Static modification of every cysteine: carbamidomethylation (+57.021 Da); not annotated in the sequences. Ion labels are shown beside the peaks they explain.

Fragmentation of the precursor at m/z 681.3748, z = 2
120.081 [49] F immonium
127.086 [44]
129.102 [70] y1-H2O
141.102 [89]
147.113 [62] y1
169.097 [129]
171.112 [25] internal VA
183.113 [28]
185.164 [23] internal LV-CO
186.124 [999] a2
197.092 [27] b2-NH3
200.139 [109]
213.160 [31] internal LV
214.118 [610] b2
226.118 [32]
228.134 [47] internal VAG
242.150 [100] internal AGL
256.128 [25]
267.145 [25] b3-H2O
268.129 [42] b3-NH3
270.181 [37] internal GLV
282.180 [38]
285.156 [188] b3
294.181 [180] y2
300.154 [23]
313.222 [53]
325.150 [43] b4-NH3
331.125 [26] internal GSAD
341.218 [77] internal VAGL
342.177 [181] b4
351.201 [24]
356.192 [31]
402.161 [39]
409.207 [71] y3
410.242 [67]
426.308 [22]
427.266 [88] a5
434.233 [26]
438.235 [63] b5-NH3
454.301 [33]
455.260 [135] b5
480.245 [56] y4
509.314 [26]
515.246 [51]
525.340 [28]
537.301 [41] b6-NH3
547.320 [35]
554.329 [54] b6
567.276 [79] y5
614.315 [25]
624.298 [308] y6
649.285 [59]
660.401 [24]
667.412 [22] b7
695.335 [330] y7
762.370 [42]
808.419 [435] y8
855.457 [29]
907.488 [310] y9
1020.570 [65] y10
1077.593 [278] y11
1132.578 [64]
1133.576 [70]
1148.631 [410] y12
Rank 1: NVAGLVLAGSADFK (almost certain)
Mods: none
Formula: C61H100N16O19
Calculated monoisotopic mass: 1360.7351 Da
Precursor mass error: -0.0 ppm
Bonds covered: 12 of 13
Measured neutral mass: 1360.735 Da
Stretches of unproven order: N1-V2

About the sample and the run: Sample species: Homo sapiens. Fragmentation by HCD.